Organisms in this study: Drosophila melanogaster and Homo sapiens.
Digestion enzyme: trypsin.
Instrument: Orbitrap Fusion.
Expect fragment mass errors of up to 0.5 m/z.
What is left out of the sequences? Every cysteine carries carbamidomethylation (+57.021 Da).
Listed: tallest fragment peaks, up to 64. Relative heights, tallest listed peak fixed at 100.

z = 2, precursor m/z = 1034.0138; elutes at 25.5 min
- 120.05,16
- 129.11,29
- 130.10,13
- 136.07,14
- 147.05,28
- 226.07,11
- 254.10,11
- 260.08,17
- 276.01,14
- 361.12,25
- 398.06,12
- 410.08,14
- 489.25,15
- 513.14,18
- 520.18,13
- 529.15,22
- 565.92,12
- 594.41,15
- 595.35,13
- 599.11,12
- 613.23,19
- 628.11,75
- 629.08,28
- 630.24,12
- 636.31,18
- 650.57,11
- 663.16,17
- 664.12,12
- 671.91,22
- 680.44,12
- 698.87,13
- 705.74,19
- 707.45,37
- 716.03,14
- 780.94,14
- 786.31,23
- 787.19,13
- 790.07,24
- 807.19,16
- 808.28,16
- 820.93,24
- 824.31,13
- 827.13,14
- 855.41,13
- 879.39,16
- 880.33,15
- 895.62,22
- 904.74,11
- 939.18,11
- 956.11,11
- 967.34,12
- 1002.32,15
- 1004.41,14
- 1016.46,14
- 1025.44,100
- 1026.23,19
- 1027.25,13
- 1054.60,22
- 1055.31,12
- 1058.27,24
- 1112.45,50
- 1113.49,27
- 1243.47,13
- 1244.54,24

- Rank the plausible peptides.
  NRLEDAGATEMATAFQTLK, 0.99

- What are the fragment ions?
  {"120.05": "imm. F", "147.05": "y1", "254.10": "b2-NH3", "260.08": "y2", "361.12": "y3", "489.25": "y4", "513.14": "b4", "628.11": "b5", "629.08": "b5 iso1", "636.31": "y5", "707.45": "y6", "808.28": "y7", "879.39": "y8"}

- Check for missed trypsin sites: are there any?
  The chain stayed uncut after R2, which makes 1.

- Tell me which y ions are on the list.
  y1, y2, y3, y4, y5, y6, y7 and y8.